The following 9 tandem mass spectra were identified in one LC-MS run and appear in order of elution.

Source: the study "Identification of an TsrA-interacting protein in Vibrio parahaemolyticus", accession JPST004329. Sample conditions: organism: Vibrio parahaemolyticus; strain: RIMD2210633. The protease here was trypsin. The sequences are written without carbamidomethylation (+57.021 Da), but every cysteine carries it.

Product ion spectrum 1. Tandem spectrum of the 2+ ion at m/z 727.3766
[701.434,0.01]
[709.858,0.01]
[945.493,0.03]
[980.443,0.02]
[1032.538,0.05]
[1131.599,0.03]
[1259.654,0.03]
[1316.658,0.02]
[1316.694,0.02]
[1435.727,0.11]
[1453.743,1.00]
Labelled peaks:
ion	m/z
y6	701.434
y8	945.493
y9	1032.538
y10	1131.599
y11	1259.654
y12	1316.694
b9	980.443
precursor	1453.743
Peptide call: HGQVSEDNITVVR
Match confidence: fairly confident, 90%
Theoretical neutral mass: 1452.7321 Da
Matched intensity: 89%

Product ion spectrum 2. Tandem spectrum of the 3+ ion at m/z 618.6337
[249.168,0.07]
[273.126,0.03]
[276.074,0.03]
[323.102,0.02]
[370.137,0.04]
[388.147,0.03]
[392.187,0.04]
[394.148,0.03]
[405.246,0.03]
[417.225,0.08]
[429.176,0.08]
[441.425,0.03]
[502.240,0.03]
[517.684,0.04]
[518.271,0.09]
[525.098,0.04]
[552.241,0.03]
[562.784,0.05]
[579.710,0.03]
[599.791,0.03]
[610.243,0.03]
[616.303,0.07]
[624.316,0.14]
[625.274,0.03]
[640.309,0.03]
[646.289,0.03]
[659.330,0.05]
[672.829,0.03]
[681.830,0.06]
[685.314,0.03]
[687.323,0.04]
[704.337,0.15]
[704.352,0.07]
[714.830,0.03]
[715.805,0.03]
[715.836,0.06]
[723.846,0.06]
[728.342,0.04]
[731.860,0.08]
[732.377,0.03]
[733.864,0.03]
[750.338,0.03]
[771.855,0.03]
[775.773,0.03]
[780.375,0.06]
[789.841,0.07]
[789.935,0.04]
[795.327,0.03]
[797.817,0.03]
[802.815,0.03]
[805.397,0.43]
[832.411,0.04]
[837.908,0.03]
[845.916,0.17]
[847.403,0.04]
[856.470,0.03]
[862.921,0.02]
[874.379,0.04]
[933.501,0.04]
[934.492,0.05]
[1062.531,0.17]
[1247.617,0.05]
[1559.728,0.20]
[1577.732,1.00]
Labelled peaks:
ion	m/z
y4	417.225
y5	518.271
y6	704.352
y7	805.397
y8	933.501
y9	1062.531
y11	1247.617
y11++	624.316
y13++	731.860
y14	1577.732
y15++	845.916
b3	392.187
y6-NH3	687.323
y12-NH3++	672.829
y14-H2O	1559.728
y14-H2O++	780.375
b6-H2O	646.289
DTNG internal	388.147
NGQE internal	429.176
Peptide call: YIDTNGQEKTWTGQGR
Match confidence: confident, 99%
Theoretical neutral mass: 1852.8704 Da
Matched intensity: 61%

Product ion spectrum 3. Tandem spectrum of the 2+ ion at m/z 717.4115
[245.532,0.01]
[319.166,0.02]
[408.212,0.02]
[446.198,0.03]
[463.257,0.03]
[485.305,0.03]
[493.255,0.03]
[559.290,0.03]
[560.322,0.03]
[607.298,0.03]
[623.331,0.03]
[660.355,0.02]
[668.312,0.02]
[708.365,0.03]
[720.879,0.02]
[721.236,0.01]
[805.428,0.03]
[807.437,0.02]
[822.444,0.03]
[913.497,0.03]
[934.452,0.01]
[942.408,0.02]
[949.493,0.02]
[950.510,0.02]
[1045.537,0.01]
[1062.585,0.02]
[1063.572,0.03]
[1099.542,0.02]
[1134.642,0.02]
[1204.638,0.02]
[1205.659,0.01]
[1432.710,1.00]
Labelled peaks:
ion	m/z
y8	949.493
y9	1062.585
y11	1204.638
b5	485.305
Peptide call: TKAAITEQSIMLK
Match confidence: fairly confident, 90%
Theoretical neutral mass: 1432.7960 Da
Matched intensity: 6%

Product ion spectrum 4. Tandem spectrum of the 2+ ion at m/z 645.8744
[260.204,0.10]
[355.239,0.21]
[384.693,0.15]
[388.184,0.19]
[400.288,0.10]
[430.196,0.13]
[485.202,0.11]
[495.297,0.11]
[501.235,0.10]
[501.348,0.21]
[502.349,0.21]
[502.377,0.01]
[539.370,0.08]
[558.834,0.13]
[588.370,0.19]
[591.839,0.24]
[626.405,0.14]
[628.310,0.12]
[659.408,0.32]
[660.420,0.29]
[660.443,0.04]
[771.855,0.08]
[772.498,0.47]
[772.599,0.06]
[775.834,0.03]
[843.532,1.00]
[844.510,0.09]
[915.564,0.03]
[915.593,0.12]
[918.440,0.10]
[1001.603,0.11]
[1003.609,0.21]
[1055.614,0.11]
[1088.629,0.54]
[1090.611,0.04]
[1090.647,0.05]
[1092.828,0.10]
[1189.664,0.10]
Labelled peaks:
ion	m/z
y5	501.348
y6	588.370
y7	659.408
y8	772.498
y9	843.532
y11	1001.603
y12	1088.629
y13	1189.664
b5-H2O	430.196
b6-H2O	501.235
Peptide call: TTSSAAIASGLALK
Match confidence: confident, 99%
Theoretical neutral mass: 1289.7191 Da
Matched intensity: 49%

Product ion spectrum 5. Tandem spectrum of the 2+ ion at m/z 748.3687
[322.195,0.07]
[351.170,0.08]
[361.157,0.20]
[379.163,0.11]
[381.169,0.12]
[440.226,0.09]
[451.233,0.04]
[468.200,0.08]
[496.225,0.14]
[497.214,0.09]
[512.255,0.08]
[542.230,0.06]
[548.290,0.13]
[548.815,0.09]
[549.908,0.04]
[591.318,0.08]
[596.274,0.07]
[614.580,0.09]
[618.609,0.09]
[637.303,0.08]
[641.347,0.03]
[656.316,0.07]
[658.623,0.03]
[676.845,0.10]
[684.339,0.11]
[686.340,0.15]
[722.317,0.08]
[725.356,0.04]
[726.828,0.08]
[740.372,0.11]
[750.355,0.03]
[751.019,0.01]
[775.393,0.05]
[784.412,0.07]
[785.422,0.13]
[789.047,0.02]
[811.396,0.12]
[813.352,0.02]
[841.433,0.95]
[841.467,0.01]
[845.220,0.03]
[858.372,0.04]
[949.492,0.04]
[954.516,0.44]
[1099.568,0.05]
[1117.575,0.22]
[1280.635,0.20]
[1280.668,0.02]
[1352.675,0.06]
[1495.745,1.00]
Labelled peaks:
ion	m/z
y3	451.233
y4	548.290
y6	784.412
y7	841.433
y8	954.516
y9	1117.575
y10	1280.635
b4	379.163
b5	542.230
b8	811.396
y9-H2O	1099.568
b4-H2O	361.157
b6-H2O	637.303
a4	351.170
precursor	1495.745
Peptide call: GSAYYLGVHPEFR
Match confidence: confident, 98%
Theoretical neutral mass: 1494.7256 Da
Matched intensity: 61%

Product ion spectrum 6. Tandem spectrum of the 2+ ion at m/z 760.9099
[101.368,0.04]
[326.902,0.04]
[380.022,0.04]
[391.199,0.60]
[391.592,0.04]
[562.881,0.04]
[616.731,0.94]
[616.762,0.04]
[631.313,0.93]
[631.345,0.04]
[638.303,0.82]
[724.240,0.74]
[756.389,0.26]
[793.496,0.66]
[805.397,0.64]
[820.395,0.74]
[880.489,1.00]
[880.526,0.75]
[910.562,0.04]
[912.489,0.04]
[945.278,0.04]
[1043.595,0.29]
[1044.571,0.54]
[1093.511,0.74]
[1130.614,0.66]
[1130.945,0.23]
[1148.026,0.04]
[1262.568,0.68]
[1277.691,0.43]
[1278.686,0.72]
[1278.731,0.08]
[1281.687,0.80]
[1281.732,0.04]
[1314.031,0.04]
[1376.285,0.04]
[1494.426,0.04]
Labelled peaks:
ion	m/z
y7	793.496
y8	880.526
y9	1043.595
y10	1130.614
y11	1277.691
b3	391.199
b11++	631.313
Peptide call: DKFSYSTVYLGIK
Match confidence: fairly confident, 90%
Theoretical neutral mass: 1519.7922 Da
Matched intensity: 31%

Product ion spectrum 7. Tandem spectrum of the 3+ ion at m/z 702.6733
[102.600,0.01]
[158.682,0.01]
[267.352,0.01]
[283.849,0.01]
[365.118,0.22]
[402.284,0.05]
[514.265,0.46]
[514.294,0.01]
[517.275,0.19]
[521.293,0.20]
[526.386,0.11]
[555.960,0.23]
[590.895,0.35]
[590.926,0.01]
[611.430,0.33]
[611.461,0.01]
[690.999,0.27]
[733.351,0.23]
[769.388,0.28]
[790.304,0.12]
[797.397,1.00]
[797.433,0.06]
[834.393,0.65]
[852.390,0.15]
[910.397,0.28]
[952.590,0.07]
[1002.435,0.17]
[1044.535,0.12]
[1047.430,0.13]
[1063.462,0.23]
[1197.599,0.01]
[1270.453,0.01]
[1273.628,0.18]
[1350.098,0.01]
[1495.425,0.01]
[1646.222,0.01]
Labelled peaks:
ion	m/z
y4	517.275
y6	733.351
y7	834.393
y9	1063.462
b5	521.293
b7	797.397
Peptide call: HNAVVFEFVDNTSEDQVR
Match confidence: fairly confident, 90%
Theoretical neutral mass: 2104.9814 Da
Matched intensity: 40%

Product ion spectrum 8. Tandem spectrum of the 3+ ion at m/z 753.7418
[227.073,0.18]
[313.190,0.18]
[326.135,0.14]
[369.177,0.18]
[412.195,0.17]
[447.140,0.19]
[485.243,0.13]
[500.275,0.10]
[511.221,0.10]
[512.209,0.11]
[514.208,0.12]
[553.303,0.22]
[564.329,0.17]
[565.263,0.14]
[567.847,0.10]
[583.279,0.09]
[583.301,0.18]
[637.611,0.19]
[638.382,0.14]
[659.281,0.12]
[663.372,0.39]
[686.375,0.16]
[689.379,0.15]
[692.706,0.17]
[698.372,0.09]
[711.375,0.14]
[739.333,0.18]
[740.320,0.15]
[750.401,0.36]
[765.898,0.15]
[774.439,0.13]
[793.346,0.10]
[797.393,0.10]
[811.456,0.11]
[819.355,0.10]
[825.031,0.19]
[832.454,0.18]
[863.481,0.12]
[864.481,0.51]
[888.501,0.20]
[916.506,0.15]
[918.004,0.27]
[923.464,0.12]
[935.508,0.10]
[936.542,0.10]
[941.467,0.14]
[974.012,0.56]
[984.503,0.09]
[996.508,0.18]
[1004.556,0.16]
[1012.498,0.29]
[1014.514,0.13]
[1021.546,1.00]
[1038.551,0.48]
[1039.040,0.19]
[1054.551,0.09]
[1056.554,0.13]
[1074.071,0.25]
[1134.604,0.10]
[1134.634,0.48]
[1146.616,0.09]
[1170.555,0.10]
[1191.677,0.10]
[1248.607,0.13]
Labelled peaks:
ion	m/z
y6	663.372
y7	750.401
y8	863.481
y10	1021.546
y11	1134.634
y18++	916.506
y19++	974.012
b3	313.190
b5	485.243
b9	941.467
b10	1012.498
b9-H2O	923.464
a10	984.503
Peptide call: IAQDGIDVEALISALSGETKTK
Match confidence: fairly confident, 90%
Theoretical neutral mass: 2258.2006 Da
Matched intensity: 33%

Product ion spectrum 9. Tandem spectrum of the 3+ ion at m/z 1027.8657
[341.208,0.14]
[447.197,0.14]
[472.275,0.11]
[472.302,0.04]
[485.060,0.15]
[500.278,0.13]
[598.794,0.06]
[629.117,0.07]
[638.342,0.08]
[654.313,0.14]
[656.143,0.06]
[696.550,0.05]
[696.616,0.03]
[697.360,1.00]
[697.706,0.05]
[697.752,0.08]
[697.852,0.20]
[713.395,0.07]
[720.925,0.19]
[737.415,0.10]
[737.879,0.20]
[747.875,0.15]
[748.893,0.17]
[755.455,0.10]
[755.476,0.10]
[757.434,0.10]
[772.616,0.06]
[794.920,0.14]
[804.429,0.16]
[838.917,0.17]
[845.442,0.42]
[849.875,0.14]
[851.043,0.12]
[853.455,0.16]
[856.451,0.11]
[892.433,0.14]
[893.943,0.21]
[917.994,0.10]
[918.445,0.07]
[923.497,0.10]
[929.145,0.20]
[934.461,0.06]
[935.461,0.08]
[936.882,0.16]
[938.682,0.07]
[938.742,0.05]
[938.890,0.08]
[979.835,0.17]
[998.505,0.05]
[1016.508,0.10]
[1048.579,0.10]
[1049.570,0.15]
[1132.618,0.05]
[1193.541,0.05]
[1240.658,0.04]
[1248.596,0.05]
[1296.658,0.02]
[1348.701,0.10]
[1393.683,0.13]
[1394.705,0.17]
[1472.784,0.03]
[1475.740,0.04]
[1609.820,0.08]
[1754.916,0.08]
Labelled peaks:
ion	m/z
y9	1048.579
y11	1296.658
y12	1393.683
y12++	697.360
y13++	747.875
y14++	804.429
y15	1754.916
b5	500.278
b11	998.505
b7-H2O	638.342
b8-H2O	737.415
TPTM(ox) internal	447.197
Peptide call: SEGILGVVAGDDTIFITPTM(ox)PVSTEQLFK
Match confidence: fairly confident, 90%
Theoretical neutral mass: 3080.5628 Da
Matched intensity: 27%